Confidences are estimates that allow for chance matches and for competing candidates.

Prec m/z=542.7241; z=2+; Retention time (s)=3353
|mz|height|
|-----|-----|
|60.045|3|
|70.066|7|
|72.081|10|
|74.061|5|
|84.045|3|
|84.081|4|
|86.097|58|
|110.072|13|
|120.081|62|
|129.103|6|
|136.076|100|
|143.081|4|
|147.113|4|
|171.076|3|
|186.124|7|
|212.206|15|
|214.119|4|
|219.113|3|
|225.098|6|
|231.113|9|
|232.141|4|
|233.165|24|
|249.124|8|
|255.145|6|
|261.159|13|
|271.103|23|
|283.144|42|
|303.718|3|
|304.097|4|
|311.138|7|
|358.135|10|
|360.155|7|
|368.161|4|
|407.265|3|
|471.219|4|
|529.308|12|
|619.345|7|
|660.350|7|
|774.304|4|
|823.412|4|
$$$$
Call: YFGMDLSHD
Estimated confidence: confident, 99%
Other contenders: none found
Chemical formula: C48H65N11O16S | Monoisotopic mass: 1083.4331 Da | Explained intensity: 65% | Bonds covered: 5 of 8 | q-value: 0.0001 | Organism: Fructobacillus tropaeoli | Residues whose order the peaks leave open: Y1-F2, M4-D5, H8-D9
Fragment matches: imm S at 60.05 | imm L/I at 86.10 | imm H at 110.07 | imm F at 120.08 | imm Y at 136.08 | int. SH at 225.10 | y2 at 271.10 | a2 at 283.14 | int. GMD at 304.10 | b2 at 311.14 | y3 at 358.14 | b3 at 368.16 | y4 at 471.22 | y7 at 774.30

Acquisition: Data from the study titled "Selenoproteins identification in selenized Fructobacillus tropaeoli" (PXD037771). Organism of origin: Fructobacillus tropaeoli. Conditions of this sample: strain: CRL 2034; material: cell-free extract; medium: MRSf; time: 24 h growth; extract: size-exclusion chromatography selenium peak fraction, trypsin digest. The sample was digested using trypsin. Acquisition details: instrument Q Exactive HF, fragmentation HCD.